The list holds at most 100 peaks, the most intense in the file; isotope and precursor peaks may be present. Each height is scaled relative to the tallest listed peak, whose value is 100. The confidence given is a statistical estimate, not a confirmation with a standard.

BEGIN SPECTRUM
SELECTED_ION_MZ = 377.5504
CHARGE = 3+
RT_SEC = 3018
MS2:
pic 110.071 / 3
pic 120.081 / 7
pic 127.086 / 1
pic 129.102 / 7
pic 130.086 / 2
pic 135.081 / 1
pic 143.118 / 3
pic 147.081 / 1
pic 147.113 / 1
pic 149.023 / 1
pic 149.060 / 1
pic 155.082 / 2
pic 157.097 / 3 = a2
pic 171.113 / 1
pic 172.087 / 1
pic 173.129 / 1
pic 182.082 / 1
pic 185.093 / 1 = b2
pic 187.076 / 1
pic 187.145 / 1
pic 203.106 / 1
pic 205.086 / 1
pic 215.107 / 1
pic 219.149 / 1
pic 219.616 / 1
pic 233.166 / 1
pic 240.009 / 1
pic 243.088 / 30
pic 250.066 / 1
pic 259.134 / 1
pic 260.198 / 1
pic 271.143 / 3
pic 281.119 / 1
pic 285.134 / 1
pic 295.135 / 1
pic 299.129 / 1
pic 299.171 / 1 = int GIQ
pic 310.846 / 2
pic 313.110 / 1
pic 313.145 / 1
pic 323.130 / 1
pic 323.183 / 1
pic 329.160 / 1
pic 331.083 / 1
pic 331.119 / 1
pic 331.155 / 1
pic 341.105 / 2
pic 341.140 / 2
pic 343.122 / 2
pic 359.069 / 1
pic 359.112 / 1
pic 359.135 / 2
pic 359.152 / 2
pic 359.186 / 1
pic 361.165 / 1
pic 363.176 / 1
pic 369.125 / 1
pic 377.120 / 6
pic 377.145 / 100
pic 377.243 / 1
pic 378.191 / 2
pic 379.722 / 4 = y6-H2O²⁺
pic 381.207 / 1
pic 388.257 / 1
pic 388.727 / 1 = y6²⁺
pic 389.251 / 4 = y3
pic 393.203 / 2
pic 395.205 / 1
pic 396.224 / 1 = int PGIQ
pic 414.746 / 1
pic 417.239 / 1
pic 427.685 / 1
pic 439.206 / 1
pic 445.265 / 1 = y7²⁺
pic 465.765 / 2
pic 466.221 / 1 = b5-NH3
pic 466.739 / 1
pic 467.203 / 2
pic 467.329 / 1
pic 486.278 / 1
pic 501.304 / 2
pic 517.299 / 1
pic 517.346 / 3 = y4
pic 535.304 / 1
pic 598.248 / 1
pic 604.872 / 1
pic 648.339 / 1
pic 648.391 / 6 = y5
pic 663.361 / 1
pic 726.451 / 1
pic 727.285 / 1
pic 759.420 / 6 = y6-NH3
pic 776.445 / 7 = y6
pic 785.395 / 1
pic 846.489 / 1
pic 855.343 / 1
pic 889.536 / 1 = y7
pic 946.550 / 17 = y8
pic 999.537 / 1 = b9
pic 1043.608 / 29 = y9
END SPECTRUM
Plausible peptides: {"SPGIQMKTRL": 0.99}
Molecular formula: C48H87N15O14S
Calculated monoisotopic mass: 1129.6278 Da
Precursor error: +1.4 ppm
Matched intensity: 26%
Bonds covered: 8 of 9
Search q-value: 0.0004
From protein: Probable ATP-dependent RNA helicase DDX20 (DDX20, Q9UHI6)
Protein's organism: Homo sapiens
Neutral mass: 1129.629 Da
Stretches of unproven order: T8-R9

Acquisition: Species of origin: Homo sapiens. Sample conditions: material: primary tumor tissue (colon); clinical group: colorectal adenocarcinoma; extract: HLA class I peptides (W6/32 immunoprecipitation). No protease step here; the peptides were measured undigested. Acquisition was done on Orbitrap Ascend.